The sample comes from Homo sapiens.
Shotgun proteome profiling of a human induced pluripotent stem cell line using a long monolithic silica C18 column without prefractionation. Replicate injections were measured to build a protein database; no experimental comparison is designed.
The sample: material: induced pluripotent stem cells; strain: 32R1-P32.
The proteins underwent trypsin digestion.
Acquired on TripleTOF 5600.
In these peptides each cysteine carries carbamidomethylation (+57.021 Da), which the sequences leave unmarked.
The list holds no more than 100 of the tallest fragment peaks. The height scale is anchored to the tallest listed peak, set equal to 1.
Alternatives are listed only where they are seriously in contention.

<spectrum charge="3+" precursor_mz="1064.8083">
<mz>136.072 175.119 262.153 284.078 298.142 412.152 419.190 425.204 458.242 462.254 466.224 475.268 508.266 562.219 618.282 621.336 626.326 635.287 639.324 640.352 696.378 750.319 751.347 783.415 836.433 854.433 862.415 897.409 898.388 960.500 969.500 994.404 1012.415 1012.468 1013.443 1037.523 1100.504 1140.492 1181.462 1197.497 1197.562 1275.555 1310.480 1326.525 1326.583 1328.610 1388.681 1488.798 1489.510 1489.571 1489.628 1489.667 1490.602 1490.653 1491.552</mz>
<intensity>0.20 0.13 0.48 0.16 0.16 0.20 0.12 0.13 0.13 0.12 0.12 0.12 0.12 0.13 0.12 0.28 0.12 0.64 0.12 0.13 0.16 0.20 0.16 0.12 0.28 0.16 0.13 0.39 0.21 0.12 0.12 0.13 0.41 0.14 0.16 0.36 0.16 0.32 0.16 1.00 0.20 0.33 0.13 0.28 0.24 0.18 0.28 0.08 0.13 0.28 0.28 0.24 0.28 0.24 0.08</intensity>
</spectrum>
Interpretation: HSLSTLGSANCFLDSLYEGQDFDCNVSR (99%)
PTMs: only the fixed ones; Chemical formula: C134H202N38O49S2; Calculated mass: 3191.3924 Da; Share of listed intensity explained: 48%; Bond coverage: 14 of 27; Source protein: Heat shock 70 kDa protein 14 (HSPA14, Q0VDF9); Organism: Homo sapiens; Residues whose order the peaks leave open: H1-G7, S8-A9, N10-F12, D14-L16, D21-F22, N25-V26
Marked peaks: 175.12 y1; 262.15 y2; 458.24 y4-NH3; 475.27 y4; 562.22 y9-NH3++; 621.34 b6-H2O; 635.29 y5; 696.38 b7; 750.32 y6; 836.43 b9-H2O; 854.43 b9; 994.40 y8-H2O; 1012.42 y8; 1140.49 y9; 1197.50 y10; 1275.56 b12; 1326.53 y11; 1388.68 b13; 1489.63 y12